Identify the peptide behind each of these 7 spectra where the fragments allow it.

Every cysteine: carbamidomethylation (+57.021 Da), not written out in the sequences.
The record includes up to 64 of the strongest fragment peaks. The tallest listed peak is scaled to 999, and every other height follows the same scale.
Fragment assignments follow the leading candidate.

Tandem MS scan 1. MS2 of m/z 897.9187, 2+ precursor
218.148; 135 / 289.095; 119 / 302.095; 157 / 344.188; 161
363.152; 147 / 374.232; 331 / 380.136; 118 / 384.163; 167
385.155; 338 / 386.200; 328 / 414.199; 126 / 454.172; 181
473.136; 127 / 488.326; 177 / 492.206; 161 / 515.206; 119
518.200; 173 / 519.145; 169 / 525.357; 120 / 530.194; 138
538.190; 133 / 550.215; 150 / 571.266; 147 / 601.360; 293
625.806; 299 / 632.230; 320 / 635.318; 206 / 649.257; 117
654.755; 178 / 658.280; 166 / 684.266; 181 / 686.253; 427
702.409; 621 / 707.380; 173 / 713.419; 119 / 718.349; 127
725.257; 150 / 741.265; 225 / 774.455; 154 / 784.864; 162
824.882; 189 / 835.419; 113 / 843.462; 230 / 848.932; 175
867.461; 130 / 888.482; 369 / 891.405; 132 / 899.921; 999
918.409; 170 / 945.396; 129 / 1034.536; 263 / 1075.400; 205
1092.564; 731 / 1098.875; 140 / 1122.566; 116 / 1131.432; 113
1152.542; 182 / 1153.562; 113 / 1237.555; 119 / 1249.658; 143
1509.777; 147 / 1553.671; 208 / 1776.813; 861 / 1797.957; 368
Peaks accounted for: 374.232 is y3; 601.360 is y5; 702.409 is y6; 888.482 is y8; 1092.564 is y10; 1553.671 is y14; 632.230 is b5; 824.882 is y15-H2O^2; 384.163 is b3-H2O; 385.155 is b3-NH3; 686.253 is b6-NH3; 1075.400 is b10-H2O; 302.095 is int. DN[+0.9840]A
ID: QLCDN[+0.9840]AGFDATNILNK
Estimated probability: 80%

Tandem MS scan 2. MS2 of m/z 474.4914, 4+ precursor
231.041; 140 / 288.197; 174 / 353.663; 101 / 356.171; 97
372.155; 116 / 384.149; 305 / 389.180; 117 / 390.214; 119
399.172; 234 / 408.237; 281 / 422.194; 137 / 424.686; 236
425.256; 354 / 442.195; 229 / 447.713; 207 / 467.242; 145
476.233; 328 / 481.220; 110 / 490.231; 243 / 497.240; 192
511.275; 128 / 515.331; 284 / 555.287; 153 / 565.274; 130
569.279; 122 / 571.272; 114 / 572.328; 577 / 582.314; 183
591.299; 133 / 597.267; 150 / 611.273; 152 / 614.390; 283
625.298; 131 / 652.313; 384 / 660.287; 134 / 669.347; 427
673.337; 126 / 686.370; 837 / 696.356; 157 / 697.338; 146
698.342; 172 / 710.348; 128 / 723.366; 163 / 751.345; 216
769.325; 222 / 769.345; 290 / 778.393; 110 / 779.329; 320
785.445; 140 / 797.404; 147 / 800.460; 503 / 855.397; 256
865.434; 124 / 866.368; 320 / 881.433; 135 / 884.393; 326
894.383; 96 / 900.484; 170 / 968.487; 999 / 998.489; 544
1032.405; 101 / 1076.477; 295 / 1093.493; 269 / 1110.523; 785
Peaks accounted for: 288.197 is y2; 425.256 is y3; 572.328 is y4; 686.370 is y5; 785.445 is y6; 698.342 is y12^2; 372.155 is b3; 769.345 is b7; 442.195 is b8^2; 1110.523 is b10; 408.237 is y3-NH3; 669.347 is y5-NH3; 555.287 is y9-NH3^2; 751.345 is b7-H2O; 866.368 is b8-NH3; 490.231 is b9-NH3^2; 1093.493 is b10-NH3; 384.149 is int. PGDN; 399.172 is int. NFH; 611.273 is int. PGDNLN
ID: M[+15.9949]E[-18.0106]LKPGDNLNVNFHLR
Estimated probability: 20%
Competing matches: ME[-18.0106]LKP[+15.9949]GDNLNVNFHLR - 10%; M[+15.9949]ELKPGD[-18.0106]NLNVNFHLR - 5%
Same sequence; the site is what is uncertain.

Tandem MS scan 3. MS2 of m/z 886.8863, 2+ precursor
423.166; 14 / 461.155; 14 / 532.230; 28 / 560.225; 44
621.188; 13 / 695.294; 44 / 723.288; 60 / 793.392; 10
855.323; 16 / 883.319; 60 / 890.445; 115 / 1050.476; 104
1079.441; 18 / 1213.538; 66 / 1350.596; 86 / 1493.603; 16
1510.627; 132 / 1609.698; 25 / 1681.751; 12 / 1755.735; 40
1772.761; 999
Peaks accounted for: 793.392 is y7; 890.445 is y8; 1050.476 is y9; 1213.538 is y10; 1350.596 is y11; 1510.627 is y12; 1609.698 is y13; 423.166 is b3; 560.225 is b4; 723.288 is b5; 883.319 is b6; 1079.441 is b8; 1493.603 is y12-NH3; 532.230 is a4; 695.294 is a5; 855.323 is a6; 1772.761 is prec; 461.155 is int. CHY; 621.188 is int. CHYC
ID: YVCHYCPVGNYQGR
Estimated probability: 99%

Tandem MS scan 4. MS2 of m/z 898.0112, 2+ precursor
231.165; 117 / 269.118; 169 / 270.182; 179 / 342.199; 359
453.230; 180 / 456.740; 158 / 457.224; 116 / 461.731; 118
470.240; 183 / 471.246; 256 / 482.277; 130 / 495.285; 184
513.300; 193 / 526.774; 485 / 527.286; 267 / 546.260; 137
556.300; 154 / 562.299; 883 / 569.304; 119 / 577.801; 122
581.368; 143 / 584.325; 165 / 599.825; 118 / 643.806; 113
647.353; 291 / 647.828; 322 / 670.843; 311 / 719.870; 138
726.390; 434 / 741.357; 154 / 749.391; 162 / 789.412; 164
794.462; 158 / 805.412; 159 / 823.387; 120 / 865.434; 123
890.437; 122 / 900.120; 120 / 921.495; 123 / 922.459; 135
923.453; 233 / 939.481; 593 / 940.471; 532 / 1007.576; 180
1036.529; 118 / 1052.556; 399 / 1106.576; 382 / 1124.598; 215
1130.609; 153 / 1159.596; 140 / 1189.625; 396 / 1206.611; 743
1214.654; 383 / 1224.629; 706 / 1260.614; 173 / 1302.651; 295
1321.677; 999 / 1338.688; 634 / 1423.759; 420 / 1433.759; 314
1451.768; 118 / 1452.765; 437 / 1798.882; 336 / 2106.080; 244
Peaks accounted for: 939.481 is b8; 470.240 is b8^2; 1052.556 is b9; 526.774 is b9^2; 562.299 is b10^2; 1224.629 is b11; 1338.688 is b12; 1451.768 is b13; 726.390 is b13^2; 1423.759 is y13-NH3; 823.387 is b7-NH3; 922.459 is b8-NH3; 461.731 is b8-NH3^2; 1106.576 is b10-NH3; 1206.611 is b11-H2O; 1321.677 is b12-NH3; 1433.759 is b13-H2O
ID: QLLHSCTVIATNILLV
Estimated probability: 75%

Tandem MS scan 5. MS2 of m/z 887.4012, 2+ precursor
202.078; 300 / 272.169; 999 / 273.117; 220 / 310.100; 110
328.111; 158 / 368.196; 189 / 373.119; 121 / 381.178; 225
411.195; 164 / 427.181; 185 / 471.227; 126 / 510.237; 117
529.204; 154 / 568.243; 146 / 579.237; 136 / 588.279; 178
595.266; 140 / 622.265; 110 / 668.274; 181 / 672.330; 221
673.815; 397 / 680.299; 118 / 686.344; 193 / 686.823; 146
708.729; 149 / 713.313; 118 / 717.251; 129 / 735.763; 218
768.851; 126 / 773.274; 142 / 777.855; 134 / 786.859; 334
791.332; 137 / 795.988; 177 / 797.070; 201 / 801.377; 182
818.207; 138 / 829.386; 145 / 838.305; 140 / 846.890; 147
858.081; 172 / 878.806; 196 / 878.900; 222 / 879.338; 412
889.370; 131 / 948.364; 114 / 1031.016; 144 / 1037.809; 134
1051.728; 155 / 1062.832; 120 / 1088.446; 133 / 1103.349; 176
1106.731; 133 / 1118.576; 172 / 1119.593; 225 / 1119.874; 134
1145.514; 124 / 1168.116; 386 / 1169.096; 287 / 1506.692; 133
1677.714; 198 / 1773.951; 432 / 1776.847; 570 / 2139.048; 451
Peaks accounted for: 272.169 is y2; 686.344 is y6; 801.377 is y7; 1145.514 is y10; 786.859 is y14^2; 202.078 is b2; 273.117 is b3; 1088.446 is b10; 777.855 is y14-H2O^2; 368.196 is b4-H2O; 878.900 is prec-NH3^2
ID: SNALNEDTQDELGDPR
Estimated probability: 45%

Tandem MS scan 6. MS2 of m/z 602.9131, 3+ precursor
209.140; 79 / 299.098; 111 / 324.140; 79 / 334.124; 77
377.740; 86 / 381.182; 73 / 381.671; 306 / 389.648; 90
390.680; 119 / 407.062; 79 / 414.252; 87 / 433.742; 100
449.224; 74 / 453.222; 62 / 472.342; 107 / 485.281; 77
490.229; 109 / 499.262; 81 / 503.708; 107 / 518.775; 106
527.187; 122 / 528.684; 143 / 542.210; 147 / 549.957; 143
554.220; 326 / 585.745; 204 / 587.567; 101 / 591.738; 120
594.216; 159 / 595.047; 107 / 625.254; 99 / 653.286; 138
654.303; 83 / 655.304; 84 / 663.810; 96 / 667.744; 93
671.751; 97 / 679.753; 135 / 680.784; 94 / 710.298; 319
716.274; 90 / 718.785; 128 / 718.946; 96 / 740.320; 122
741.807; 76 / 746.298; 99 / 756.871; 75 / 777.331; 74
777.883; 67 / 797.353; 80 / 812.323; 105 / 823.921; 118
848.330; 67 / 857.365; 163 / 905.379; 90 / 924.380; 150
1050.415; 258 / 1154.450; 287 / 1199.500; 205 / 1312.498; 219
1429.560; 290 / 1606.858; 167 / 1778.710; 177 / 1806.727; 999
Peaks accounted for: 449.224 is y4; 710.298 is y6; 857.365 is y7; 1154.450 is y9; 554.220 is b4; 653.286 is b5; 1429.560 is b11; 741.807 is b12-H2O^2; 1806.727 is prec
ID: M[+15.9949]T[-18.0106]WHVHCFTCAACK
Estimated probability: 30%
Competing matches: MT[-18.0106]W[+15.9949]HVHCFTCAACK - 5%
Same sequence; the site is what is uncertain.

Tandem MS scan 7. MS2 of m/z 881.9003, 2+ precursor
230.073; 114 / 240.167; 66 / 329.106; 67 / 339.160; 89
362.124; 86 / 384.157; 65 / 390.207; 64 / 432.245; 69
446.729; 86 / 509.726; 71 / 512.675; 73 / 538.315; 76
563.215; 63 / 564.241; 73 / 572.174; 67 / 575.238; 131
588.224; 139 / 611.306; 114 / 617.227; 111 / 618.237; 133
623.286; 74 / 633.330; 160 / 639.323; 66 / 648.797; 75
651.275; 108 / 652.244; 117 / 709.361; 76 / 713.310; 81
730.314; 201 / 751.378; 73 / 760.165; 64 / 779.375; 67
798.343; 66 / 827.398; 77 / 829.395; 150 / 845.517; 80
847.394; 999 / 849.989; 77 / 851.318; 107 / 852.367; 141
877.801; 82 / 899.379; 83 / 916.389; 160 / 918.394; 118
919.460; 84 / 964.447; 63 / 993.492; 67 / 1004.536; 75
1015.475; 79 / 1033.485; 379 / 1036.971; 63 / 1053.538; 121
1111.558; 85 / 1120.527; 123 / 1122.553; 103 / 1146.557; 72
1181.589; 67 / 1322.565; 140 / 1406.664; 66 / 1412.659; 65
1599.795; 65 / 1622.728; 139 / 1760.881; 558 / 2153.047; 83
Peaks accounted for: 564.241 is y4; 651.275 is y5; 847.394 is y7; 1033.485 is y8; 1146.557 is y9; 230.073 is b2; 617.227 is b5; 730.314 is b6; 916.389 is b7; 829.395 is y7-H2O; 1015.475 is y8-H2O; 899.379 is b7-NH3
ID: N[+0.9840]NINCLWPVSCQEK
Estimated probability: 40%
Competing matches: NN[+0.9840]INCLWPVSCQEK - 40%
Same sequence; the site is what is uncertain.

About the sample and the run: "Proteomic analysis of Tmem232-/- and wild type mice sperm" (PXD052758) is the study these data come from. The biological source of the sample is Mus musculus. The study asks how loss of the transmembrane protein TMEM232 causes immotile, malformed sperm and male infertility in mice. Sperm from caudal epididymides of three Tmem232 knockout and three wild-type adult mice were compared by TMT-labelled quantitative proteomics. The digestion used trypsin. The data come from timsTOF Pro. Peaks come from MaxQuant's processed lists, in which most multiply charged fragments are given as 1+.